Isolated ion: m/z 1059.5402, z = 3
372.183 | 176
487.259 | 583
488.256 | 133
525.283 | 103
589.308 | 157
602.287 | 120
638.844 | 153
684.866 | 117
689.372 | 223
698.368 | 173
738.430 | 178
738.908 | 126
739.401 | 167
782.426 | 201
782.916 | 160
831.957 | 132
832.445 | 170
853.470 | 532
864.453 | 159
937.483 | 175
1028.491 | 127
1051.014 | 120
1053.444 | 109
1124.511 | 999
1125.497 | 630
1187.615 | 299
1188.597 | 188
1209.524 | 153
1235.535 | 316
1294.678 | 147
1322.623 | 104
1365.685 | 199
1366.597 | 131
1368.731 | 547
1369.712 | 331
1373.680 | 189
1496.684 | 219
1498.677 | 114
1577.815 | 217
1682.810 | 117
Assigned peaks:
487.259,y4
602.287,y5
1124.511,y9
1496.684,y12
1682.810,y14
738.430,b7
853.470,b8
1294.678,b13
698.368,b14++
372.183,y3-H2O
1235.535,y10-NH3
589.308,b12-H2O++
638.844,b13-H2O++
689.372,b14-H2O++
738.908,b15-H2O++
739.401,b15-NH3++
782.426,b16-H2O++
782.916,b16-NH3++
831.957,b17-H2O++
832.445,b17-NH3++
Candidate: RPNSGIIDPGSTVTVSVMLQPFDYDPNEK (probable, 90%)
Calculated monoisotopic mass: 3175.5496 Da | Error: +15.5 ppm | Intensity explained: 55% | Bond coverage: 9 of 28 | Observed mass: 3175.599 Da | Termini: one end was not made by the enzyme

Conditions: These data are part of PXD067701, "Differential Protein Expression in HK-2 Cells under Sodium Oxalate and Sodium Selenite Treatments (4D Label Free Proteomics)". Material from Homo sapiens was analysed. Conditions of this sample: strain: HK-2; material: cells; treatment: sodium oxalate. Proteins were cut into peptides with trypsin. MS/MS on Q Exactive, fragmentation by HCD.